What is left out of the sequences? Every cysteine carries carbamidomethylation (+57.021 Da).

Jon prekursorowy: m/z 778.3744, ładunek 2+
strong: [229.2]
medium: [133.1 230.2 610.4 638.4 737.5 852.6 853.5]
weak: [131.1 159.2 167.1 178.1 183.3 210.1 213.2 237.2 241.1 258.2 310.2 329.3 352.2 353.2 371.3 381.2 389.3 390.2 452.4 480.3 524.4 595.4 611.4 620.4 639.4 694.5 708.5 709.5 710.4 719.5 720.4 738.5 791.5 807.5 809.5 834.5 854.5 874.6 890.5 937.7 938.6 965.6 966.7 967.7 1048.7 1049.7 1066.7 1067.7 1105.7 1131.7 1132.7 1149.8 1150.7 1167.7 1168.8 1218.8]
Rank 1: SAVAGDHVDLTTCPL (prob. 0.99)
Mods: only the fixed ones | Calculated monoisotopic mass: 1554.7348 Da | Error: -0.4 ppm | Share of listed intensity explained: 68% | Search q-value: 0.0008 | Measured neutral mass: 1554.734 Da
Peak labels:
229.2  y2 +PL
389.3  y3 +C
159.2  b2 +SA
258.2  b3 +V
329.3  b4 +A
638.4  b7 +GDH
737.5  b8 +V
852.6  b9 +D
965.6  b10 +L
1066.7  b11 +T
1167.7  b12 +T
371.3  y3-H2O
620.4  b7-H2O
719.5  b8-H2O
834.5  b9-H2O
1048.7  b11-H2O
1149.8  b12-H2O
131.1  a2
610.4  a7
709.5  a8
390.2  y3 iso1
639.4  b7 iso1
738.5  b8 iso1
853.5  b9 iso1
966.7  b10 iso1
1049.7  b11-H2O iso1
1067.7  b11 iso1
1150.7  b12-H2O iso1
1168.8  b12 iso1

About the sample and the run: Enzyme: trypsin. Fragmentation: HCD. Low-resolution MS/MS; allow 0.5 m/z on fragment masses.